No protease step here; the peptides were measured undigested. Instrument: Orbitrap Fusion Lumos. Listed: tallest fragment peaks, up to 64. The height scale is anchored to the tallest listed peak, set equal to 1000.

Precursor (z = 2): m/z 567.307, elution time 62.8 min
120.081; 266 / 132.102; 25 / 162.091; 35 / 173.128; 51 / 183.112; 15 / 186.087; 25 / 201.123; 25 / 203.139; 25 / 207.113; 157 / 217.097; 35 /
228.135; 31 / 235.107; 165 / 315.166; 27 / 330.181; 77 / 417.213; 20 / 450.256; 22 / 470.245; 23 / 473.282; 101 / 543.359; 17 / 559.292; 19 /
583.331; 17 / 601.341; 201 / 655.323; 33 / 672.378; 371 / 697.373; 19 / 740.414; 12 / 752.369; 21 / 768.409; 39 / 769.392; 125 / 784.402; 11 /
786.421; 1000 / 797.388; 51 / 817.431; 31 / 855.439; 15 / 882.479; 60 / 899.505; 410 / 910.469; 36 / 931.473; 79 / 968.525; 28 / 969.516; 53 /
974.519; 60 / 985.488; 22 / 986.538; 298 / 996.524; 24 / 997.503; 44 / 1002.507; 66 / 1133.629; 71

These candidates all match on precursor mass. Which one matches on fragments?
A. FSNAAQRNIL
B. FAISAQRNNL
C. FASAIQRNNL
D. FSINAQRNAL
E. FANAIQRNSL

Select D (FSINAQRNAL).

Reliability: 99%
Annotated peaks: {"120.081": "imm F", "132.102": "y1", "173.128": "internal SI-CO", "183.112": "internal SI-H2O", "186.087": "internal NA", "201.123": "internal SI", "203.139": "y2", "207.113": "a2", "217.097": "b2-H2O", "228.135": "internal IN", "235.107": "b2", "315.166": "internal SIN", "330.181": "b3-H2O", "450.256": "y8 2+", "470.245": "internal NAQR", "473.282": "y4", "601.341": "y5", "672.378": "y6", "769.392": "y7-NH3", "786.421": "y7", "817.431": "b7", "882.479": "y8-NH3", "899.505": "y8", "931.473": "b8", "968.525": "y9-H2O", "969.516": "y9-NH3", "974.519": "a9", "985.488": "b9-NH3", "986.538": "y9", "1002.507": "b9"}